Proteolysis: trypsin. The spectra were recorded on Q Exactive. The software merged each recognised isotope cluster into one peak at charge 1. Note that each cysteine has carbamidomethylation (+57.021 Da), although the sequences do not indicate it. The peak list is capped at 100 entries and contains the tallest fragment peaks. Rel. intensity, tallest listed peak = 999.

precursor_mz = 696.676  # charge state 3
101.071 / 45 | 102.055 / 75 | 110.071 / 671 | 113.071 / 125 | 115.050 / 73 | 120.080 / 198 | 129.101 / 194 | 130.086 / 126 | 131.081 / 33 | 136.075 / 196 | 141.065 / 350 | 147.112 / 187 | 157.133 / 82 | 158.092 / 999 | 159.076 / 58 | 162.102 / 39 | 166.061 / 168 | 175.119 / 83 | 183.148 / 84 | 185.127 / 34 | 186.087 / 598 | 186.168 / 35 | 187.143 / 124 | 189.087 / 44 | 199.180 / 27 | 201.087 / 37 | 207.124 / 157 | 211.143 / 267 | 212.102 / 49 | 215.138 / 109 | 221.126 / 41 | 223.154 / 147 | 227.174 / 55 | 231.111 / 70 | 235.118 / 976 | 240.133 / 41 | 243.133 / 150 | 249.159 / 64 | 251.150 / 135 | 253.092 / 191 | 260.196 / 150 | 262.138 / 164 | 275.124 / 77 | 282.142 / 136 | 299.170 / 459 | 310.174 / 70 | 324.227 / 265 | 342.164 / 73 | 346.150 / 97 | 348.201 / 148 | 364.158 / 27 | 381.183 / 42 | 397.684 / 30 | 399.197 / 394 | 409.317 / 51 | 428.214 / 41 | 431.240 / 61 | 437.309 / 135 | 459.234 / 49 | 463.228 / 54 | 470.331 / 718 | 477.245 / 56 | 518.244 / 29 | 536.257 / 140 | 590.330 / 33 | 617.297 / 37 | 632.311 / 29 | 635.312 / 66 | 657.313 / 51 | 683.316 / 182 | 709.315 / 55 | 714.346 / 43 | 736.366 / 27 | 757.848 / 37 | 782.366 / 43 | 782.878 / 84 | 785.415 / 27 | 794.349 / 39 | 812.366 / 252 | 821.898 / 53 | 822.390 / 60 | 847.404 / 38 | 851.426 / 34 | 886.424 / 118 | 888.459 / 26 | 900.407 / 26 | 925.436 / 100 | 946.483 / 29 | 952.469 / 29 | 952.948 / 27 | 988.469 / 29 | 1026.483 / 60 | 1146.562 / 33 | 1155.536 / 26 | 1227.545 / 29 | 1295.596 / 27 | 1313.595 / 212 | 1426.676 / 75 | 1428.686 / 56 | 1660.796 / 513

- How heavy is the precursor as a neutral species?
  2087.006 Da, the result of (m/z minus 1.00728) times 3.

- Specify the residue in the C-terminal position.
  Lysine, K.

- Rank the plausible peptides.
  NALEPHISAETLEFHHDK (confidence 99%)

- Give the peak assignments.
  {"y1": 147.112, "y2": 262.138, "y3": 399.197, "y4": 536.257, "y5": 683.316, "y5²⁺": 342.164, "y6": 812.366, "y7": 925.436, "y7²⁺": 463.228, "y8": 1026.483, "y9": 1155.536, "y11": 1313.595, "y11²⁺": 657.313, "y12": 1426.676, "y13²⁺": 782.366, "y14": 1660.796, "b2": 186.087, "b3": 299.170, "b4": 428.214, "y1-H2O": 129.101, "y1-NH3": 130.086, "y3-H2O": 381.183, "y4-H2O": 518.244, "y6-H2O": 794.349, "y6-H2O²⁺": 397.684, "y11-H2O": 1295.596, "y14-H2O²⁺": 821.898, "y14-NH3²⁺": 822.390, "y15-H2O²⁺": 886.424, "b3-NH3": 282.142, "b11-NH3": 1146.562, "a2": 158.092, "int. SA-CO": 131.081, "int. SA-H2O": 141.065, "int. AL-CO": 157.133, "int. SA": 159.076, "int. AL": 185.127, "int. TL-CO": 187.143, "int. AE": 201.087, "int. PH-CO": 207.124, "int. TL": 215.138, "int. HI-CO": 223.154, "int. PH": 235.118, "int. LE": 243.133, "int. HI": 251.150, "int. HD": 253.092, "int. HH": 275.124, "int. EPH-H2O": 346.150, "int. PHI": 348.201, "int. EPH": 364.158, "int. LEPH": 477.245, "int. PHISAE": 635.312, "imm E": 102.055, "imm H": 110.071, "imm F": 120.080}